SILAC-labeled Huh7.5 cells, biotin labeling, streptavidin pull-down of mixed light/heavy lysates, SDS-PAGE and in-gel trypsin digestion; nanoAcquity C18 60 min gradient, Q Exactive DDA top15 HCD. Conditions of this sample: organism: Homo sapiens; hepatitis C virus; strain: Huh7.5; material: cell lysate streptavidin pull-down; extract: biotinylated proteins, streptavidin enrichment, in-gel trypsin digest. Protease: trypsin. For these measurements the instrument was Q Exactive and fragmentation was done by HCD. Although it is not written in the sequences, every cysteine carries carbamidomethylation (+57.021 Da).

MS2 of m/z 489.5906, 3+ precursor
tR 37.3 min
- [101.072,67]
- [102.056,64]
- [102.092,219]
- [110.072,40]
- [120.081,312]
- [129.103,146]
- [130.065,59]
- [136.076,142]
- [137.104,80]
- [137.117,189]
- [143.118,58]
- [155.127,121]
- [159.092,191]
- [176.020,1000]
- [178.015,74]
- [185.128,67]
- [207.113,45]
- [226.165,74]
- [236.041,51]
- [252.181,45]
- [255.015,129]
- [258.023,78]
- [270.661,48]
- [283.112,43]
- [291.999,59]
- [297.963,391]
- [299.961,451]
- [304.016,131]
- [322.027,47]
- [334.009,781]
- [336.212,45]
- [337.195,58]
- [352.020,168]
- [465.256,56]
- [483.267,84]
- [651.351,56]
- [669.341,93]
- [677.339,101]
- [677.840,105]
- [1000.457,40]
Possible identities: {"INR(+10)EQFWEQAK(+8)": "90%"}
Calculated mass: 1465.7433 Da
Error: +4.6 ppm
Explained intensity: 27%
Bonds covered: 6 of 10
Protein: Drebrin (DBN1, Q16643)
Ion assignments:
101.07,immonium Q
102.06,immonium E
120.08,immonium F
137.12,y1-H2O
155.13,y1
159.09,immonium W
226.17,y2
336.21,y3-H2O
337.20,y3-NH3
465.26,y4-H2O
483.27,y4
651.35,b5
669.34,y5
677.34,y10++
677.84,y10++ isotope